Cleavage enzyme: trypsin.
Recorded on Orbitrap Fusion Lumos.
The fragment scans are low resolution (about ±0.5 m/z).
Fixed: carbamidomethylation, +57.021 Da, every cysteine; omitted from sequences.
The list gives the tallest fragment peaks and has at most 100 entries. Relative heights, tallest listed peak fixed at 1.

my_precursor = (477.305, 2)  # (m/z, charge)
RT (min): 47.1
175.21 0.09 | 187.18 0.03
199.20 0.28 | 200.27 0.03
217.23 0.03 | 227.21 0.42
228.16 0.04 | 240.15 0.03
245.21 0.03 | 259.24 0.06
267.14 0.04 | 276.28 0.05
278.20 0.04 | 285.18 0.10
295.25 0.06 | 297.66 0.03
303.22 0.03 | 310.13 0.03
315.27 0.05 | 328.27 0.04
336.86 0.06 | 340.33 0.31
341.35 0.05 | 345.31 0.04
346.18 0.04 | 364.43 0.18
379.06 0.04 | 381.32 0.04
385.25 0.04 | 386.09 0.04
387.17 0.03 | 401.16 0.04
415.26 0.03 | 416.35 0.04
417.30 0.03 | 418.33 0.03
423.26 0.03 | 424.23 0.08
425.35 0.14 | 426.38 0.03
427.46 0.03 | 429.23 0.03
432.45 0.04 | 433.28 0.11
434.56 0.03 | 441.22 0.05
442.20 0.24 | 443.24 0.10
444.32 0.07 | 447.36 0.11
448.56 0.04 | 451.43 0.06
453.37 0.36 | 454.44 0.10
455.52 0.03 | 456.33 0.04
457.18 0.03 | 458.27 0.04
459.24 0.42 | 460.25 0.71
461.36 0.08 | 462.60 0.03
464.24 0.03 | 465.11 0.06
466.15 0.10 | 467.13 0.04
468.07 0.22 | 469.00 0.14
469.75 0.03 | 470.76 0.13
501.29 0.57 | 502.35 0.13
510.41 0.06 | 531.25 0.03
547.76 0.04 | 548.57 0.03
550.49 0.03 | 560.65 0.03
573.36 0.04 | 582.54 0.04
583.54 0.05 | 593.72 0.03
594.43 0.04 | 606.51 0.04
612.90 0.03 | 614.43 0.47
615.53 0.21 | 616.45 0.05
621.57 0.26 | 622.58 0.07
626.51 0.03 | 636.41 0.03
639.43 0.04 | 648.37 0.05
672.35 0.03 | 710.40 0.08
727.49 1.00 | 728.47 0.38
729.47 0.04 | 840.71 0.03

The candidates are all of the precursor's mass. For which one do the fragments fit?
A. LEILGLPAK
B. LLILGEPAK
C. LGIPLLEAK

B = LLILGEPAK. For the b and y ions, the match counts are 4 for A, 12 for B and 4 for C.

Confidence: 0.99
Annotated peaks:
a2	199.20
b2	227.21
y3	315.27
b3	340.33
y7++	364.43
a4	425.35
b4	453.37
b4 13C	454.44
y5	501.29
y5 13C	502.35
b5	510.41
y6	614.43
y6 13C	615.53
b6	639.43
y7-NH3	710.40
y7	727.49
y7 13C	728.47